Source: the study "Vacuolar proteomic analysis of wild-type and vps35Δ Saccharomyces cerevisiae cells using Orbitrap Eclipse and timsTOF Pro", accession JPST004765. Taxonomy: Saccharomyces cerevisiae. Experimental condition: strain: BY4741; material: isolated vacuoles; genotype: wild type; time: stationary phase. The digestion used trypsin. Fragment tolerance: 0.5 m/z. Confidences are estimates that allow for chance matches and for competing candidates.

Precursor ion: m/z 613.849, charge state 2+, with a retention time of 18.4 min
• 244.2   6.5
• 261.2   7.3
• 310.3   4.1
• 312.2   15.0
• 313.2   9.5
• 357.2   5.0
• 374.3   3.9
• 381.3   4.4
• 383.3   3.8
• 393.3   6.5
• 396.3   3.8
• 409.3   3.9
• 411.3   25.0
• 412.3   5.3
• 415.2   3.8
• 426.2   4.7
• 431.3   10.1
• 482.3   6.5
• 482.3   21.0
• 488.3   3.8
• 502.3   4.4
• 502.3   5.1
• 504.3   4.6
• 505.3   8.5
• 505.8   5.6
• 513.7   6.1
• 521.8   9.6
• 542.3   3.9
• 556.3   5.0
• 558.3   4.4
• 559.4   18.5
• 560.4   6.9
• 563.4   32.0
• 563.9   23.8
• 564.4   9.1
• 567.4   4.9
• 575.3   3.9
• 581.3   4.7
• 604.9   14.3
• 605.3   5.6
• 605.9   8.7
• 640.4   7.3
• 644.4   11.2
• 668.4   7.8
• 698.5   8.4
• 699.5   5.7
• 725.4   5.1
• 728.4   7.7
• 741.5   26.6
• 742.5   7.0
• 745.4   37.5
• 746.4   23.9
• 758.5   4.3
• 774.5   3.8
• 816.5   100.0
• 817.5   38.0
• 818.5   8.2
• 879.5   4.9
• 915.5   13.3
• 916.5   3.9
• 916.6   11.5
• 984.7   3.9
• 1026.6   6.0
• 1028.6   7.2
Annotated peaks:
261.2 → y2
374.3 → y3
431.3 → y4
502.3 → y5
559.4 → y6
745.4 → y7
816.5 → y8
915.5 → y9
1028.6 → y10
563.4 → y11^2
312.2 → b3
411.3 → b4
482.3 → b5
668.4 → b6
725.4 → b7
244.2 → y2-17
357.2 → y3-17
542.3 → y6-17
728.4 → y7-17
393.3 → b4-18
383.3 → a4
640.4 → a6
604.9 → prec-18^2
412.3 → b4 iso1
560.4 → y6 iso1
817.5 → y8 iso1
916.5 → y9 iso1
Best hit: TPLVAWGAGLNK - 99%
Molecular formula: C57H91N15O15; Calculated monoisotopic mass: 1225.6819 Da; Share of listed intensity explained: 60%; Backbone bonds with an ion: 10 of 11; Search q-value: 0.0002